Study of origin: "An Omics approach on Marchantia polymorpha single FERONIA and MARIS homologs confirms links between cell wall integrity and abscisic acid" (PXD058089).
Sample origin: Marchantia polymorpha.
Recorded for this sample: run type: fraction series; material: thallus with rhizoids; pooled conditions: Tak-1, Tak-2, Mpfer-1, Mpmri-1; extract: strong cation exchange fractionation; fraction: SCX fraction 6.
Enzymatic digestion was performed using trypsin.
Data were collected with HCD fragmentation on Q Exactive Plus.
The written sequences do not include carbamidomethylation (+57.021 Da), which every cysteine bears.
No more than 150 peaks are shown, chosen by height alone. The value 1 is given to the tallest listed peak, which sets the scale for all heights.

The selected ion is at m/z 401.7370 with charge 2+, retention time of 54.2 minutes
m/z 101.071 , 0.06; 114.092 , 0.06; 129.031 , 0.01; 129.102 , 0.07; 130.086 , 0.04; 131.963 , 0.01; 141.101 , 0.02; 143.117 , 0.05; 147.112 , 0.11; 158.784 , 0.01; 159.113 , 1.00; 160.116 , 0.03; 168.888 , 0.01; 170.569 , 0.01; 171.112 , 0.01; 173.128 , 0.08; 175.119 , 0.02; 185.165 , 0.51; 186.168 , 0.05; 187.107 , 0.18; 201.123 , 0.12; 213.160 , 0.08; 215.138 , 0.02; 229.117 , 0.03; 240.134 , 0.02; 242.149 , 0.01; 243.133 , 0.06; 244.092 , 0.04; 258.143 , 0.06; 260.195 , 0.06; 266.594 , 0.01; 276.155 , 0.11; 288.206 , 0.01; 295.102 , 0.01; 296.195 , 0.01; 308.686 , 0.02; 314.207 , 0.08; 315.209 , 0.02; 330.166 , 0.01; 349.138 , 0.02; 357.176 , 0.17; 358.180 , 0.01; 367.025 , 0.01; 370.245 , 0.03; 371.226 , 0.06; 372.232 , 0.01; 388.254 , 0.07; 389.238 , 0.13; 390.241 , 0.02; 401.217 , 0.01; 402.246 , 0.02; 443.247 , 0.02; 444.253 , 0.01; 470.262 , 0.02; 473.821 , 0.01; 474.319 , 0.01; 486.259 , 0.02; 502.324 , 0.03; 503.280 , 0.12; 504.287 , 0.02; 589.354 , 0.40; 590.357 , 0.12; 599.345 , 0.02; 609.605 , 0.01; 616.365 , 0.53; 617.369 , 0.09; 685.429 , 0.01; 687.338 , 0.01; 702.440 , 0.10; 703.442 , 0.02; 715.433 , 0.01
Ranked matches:
1. SVLDQLK (0.99)
Modifications: none
Elemental formula: C35H63N9O12
Calculated mass: 801.4596 Da
Precursor mass error: -0.2 ppm
Matched intensity: 68%
Bond coverage: 6 of 6
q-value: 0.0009
Neutral mass: 801.459 Da
Residues whose order the peaks leave open: none
Explained peaks:
147.112  y1
260.195  y2
388.254  y3
503.280  y4
616.365  y5
308.686  y5(2+)
715.433  y6
187.107  b2
129.102  y1-H2O
130.086  y1-NH3
370.245  y3-H2O
371.226  y3-NH3
486.259  y4-NH3
159.113  a2
185.165  VL-CO internal
201.123  LD-CO internal
213.160  VL internal
229.117  LD internal
242.149  QL internal
244.092  DQ internal
357.176  LDQ internal
470.262  LDQL internal
101.071  Q immonium
160.116  a2 iso1
186.168  VL-CO internal iso1
358.180  LDQ internal iso1
372.232  y3-NH3 iso1
504.287  y4 iso1
617.369  y5 iso1